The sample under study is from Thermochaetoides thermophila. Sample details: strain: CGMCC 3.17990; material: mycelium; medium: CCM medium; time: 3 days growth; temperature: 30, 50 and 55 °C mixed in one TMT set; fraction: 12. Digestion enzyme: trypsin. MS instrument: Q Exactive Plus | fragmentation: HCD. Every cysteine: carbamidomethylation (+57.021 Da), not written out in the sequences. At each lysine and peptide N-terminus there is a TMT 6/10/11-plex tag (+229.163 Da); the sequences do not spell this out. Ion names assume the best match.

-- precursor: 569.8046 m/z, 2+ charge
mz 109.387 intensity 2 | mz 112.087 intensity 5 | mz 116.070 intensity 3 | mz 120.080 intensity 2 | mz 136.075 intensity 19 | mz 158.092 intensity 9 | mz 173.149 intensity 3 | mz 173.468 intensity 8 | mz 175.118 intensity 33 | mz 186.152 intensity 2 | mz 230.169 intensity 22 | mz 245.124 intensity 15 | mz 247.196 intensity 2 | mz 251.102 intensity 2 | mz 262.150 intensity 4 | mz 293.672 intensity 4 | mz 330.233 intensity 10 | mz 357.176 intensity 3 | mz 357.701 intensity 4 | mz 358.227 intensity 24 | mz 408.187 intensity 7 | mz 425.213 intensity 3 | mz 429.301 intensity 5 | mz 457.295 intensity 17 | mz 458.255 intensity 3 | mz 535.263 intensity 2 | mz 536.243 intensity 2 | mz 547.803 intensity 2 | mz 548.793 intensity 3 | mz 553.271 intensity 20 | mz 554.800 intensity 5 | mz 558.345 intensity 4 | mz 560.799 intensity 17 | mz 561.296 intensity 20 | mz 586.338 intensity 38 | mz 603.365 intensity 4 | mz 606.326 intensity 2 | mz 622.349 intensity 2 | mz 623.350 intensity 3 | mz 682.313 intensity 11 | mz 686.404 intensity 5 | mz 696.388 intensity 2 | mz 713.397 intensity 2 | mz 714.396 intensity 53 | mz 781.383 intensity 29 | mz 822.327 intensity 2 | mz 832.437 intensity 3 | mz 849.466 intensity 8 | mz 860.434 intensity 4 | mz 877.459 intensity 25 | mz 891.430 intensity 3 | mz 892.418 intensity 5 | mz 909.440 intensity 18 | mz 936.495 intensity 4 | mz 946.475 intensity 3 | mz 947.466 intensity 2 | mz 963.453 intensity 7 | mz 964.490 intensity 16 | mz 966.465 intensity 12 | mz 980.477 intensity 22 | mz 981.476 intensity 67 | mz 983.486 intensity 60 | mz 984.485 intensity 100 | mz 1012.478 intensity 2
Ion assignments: 175.118 y1+ +R | 262.150 y2+ +S | 425.213 y3+ +Y | 553.271 y4+ +Q | 682.313 y5+ +E | 781.383 y6+ +V | 358.227 b1+ +Q | 457.295 b2+ +V | 586.338 b3+ +E | 714.396 b4+ +Q | 877.459 b5+ +Y | 964.490 b6+ +S | 158.092 y1-NH3+ | 245.124 y2-NH3+ | 408.187 y3-NH3+ | 535.263 y4-H2O+ | 536.243 y4-NH3+ | 696.388 b4-H2O+ | 860.434 b5-NH3+ | 946.475 b6-H2O+ | 947.466 b6-NH3+ | 330.233 a1+ | 429.301 a2+ | 558.345 a3+ | 686.404 a4+ | 849.466 a5+ | 936.495 a6+ | 560.799 precursor-H2O++ | 561.296 precursor-NH3++ | 251.102 int(YS) | 357.176 int(VEQ) | 112.087 R-NH3 immonium | 136.075 Y immonium | 230.169 tag ion
Plausible peptides:
- QVEQYSR: confident
Calculated monoisotopic mass: 1137.5981 Da | Matched intensity: 55% | Cleavages seen: 6 of 6 | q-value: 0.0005 | Protein match: Eukaryotic translation initiation factor 3 subunit H (CTHT_0031570, G0S4M8) | Organism: Chaetomium thermophilum | Order not fixed by the main ion series: none